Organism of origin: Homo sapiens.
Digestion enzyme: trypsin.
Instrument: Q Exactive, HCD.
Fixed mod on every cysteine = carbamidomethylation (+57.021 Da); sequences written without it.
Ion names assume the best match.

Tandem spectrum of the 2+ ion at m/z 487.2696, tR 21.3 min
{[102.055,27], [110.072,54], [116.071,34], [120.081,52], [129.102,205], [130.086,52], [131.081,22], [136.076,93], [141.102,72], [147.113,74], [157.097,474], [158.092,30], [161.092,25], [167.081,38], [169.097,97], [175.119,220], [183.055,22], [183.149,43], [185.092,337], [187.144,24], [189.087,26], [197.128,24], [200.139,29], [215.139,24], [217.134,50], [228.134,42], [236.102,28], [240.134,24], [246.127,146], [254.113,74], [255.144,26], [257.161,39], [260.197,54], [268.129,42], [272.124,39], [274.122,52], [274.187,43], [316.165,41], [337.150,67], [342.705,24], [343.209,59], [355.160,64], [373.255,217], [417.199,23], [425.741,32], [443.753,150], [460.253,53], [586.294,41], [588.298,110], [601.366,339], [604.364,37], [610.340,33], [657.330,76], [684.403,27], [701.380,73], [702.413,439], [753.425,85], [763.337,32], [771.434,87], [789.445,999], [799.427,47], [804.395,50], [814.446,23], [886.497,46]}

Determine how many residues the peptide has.
9 residues long.

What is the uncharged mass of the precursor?
M = (m/z − 1.00728) × 2 = 972.525 Da.

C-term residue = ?
That is arginine (R).

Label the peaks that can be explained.
y1 = 175.119, y2 = 274.187, y3 = 373.255, y5 = 601.366, y6 = 702.413, y7 = 789.445, y8 = 886.497, y8^2+ = 443.753, b2 = 185.092, b3 = 272.124, y1-NH3 = 158.092, y2-NH3 = 257.161, y6-H2O = 684.403, y6-H2O^2+ = 342.705, y7-H2O = 771.434, b2-H2O = 167.081, b3-H2O = 254.113, b4-H2O = 355.160, a2 = 157.097, int. ST-CO = 161.092, int. TI-CO = 187.144, int. ST = 189.087, int. TI-H2O = 197.128, int. TI = 215.139, int. STID = 417.199

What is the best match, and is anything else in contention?
SPSTIDVVR
How sure: 0.99